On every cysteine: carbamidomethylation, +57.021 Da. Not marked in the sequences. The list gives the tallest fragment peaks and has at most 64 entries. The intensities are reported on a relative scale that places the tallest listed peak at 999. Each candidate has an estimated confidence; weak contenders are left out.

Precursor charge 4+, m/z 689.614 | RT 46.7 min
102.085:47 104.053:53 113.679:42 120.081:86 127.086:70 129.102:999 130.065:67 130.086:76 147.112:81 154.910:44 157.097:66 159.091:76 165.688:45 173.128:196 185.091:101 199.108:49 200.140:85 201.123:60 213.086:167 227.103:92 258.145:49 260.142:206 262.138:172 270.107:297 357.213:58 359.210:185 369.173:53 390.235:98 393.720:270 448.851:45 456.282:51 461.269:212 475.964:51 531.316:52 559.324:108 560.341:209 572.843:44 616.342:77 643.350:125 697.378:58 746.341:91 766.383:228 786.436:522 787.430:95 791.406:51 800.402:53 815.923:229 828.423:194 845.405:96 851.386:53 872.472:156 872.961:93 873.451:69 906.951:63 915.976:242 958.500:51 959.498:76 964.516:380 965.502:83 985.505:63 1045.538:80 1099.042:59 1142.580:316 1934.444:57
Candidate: MKVTVGPDPSLVYRPDVDPEVAKDK (very high)
Mods: none
Share of listed intensity explained: 75%
Cleavages seen: 15 of 24
Species: Homo sapiens
Peak assignments: 147.112 is y1, 262.138 is y2, 390.235 is y3, 461.269 is y4, 560.341 is y5, 786.436 is y7, 393.720 is y7++, 766.383 is y13++, 815.923 is y14++, 872.472 is y15++, 915.976 is y16++, 964.516 is y17++, 643.350 is y17+++, 1099.042 is y20++, 260.142 is b2, 359.210 is b3, 559.324 is b5, 616.342 is b6, 828.423 is b8, 985.505 is b18++, 129.102 is y1-H2O, 130.086 is y1-NH3, 157.097 is int(VG), 173.128 is int(VT-CO), 185.091 is int(PS), 199.108 is int(PE-CO), 200.140 is int(AK), 201.123 is int(VT), 213.086 is int(PD), 227.103 is int(PE), 258.145 is int(TVG), 270.107 is int(GPD), 357.213 is int(VTVG), 369.173 is int(VGPD), 104.053 is imm(M)

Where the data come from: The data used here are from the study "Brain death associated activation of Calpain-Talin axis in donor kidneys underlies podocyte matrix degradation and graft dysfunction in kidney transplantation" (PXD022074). Taxon: Homo sapiens. enzyme=trypsin. Data acquired on Q Exactive HF.